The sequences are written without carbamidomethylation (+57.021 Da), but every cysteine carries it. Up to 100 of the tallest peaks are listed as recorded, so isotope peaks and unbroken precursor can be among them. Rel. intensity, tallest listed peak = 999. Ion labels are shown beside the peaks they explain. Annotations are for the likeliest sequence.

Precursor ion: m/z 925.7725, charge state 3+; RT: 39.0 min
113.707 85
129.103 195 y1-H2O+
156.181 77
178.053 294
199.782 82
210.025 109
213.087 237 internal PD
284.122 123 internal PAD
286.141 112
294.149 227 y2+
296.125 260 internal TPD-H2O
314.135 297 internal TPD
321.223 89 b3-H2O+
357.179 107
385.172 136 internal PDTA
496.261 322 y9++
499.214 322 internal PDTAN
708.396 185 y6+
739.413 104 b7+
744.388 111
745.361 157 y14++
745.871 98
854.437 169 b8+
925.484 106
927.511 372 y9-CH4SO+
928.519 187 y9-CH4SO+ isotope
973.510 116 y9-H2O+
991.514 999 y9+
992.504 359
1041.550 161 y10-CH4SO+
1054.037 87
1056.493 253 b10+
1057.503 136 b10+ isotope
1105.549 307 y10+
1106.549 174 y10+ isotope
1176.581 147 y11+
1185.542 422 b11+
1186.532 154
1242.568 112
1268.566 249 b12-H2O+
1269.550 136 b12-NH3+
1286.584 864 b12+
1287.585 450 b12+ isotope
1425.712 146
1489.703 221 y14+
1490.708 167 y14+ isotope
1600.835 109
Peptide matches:
1. KPLNQSADSDETPDTANPADTSLLM[Oxidation]K - probable, 90%
Modifications: oxidation on M25
Calculated mass: 2774.2916 Da
Mass error: +1.5 ppm
Explained intensity: 79%
Cleavages seen: 10 of 25
Observed mass: 2774.296 Da

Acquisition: The protease used was trypsin. Instrument = Q Exactive; fragmentation = HCD.